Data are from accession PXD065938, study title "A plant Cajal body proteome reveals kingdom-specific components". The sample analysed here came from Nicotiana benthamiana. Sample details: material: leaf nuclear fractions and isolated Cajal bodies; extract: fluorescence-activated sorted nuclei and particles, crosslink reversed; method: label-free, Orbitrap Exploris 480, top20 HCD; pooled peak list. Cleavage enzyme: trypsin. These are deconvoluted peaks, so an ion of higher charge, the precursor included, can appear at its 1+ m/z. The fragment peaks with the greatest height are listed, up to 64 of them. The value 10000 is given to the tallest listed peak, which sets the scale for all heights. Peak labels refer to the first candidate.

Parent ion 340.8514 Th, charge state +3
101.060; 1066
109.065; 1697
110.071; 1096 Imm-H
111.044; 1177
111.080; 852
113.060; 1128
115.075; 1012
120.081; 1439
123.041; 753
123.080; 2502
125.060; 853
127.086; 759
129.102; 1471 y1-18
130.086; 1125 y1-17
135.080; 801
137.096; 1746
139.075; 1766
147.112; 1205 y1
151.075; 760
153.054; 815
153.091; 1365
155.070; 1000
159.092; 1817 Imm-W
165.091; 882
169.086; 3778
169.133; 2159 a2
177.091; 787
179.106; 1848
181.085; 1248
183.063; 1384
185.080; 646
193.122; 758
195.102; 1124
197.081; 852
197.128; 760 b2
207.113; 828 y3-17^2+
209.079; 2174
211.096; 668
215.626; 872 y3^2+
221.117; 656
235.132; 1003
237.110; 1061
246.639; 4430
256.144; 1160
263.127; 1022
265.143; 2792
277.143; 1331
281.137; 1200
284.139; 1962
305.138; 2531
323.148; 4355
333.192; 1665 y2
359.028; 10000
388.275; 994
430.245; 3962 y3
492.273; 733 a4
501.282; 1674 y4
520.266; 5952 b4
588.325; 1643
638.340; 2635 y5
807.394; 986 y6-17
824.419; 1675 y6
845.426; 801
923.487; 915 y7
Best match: PVWHAPWK, 0.99
Modified residues: none
Chemical formula: C52H69N13O9
Error: -1.7 ppm
Bonds covered: 7 of 7
Measured neutral mass: 1019.532 Da
Residues whose order the peaks leave open: none